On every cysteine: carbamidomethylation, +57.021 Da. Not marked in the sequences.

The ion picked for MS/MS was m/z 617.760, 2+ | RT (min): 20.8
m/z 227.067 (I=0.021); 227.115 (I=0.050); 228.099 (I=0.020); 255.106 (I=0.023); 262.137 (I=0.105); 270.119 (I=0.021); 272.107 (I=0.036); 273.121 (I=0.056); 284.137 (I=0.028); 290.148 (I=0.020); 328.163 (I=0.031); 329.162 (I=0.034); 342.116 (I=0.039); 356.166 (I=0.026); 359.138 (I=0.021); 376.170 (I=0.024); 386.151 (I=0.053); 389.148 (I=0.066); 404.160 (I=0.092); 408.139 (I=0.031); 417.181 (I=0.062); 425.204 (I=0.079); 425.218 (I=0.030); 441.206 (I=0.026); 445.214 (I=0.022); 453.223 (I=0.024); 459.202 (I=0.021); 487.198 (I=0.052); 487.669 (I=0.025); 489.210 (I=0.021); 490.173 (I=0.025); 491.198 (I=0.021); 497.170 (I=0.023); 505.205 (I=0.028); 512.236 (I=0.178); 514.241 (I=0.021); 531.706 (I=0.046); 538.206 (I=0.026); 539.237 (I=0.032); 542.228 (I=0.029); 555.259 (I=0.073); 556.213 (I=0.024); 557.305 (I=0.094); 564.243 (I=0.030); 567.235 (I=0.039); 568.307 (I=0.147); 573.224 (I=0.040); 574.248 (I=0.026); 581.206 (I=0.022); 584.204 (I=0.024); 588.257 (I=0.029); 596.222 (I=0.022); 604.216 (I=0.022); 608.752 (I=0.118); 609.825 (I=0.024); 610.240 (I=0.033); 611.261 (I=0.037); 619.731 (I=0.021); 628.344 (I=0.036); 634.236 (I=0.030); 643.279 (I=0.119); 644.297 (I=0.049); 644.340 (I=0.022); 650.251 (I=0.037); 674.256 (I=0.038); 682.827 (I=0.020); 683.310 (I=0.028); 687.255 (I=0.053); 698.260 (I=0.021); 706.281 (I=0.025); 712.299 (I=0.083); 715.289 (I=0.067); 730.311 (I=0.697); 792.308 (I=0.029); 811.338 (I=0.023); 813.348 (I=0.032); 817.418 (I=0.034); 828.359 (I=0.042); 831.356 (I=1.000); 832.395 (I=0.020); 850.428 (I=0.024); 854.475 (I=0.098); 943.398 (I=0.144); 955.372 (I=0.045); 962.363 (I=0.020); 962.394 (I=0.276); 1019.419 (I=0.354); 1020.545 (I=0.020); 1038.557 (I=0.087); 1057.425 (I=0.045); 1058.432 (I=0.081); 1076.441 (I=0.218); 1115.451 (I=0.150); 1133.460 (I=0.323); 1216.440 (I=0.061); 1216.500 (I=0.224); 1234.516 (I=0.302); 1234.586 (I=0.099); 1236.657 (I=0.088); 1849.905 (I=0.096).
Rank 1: TGGGMTSMSYDK
Conf.: high
Next best: n/a
Chemical formula: C49H79N13O20S2
Explained intensity: 59%
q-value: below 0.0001
Observed mass: 1233.505 Da
Residues the ladder does not order: D11-K12
Assignments: 255.106 is b4-H2O | 262.137 is y2 | 273.121 is b4 | 386.151 is b5-H2O | 404.160 is b5 | 425.204 is y3 | 487.198 is b6-H2O | 497.170 is internal MSYD | 505.205 is b6 | 512.236 is y4 | 567.235 is y11^2+ | 608.752 is prec-H2O^2+ | 643.279 is y5 | 712.299 is y6-H2O | 730.311 is y6 | 792.308 is b9-H2O | 813.348 is y7-H2O | 831.356 is y7 | 955.372 is b10-H2O | 962.394 is y8 | 1019.419 is y9 | 1058.432 is y10-H2O | 1076.441 is y10 | 1115.451 is y11-H2O | 1133.460 is y11 | 1234.516 is prec

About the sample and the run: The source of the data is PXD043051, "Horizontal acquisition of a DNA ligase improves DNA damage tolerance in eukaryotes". Source species: Adineta vaga. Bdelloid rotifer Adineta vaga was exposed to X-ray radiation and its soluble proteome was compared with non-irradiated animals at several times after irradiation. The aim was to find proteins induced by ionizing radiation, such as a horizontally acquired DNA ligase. Sample details: material: whole animal soluble protein extract. enzyme=trypsin. These spectra were measured on timsTOF Pro.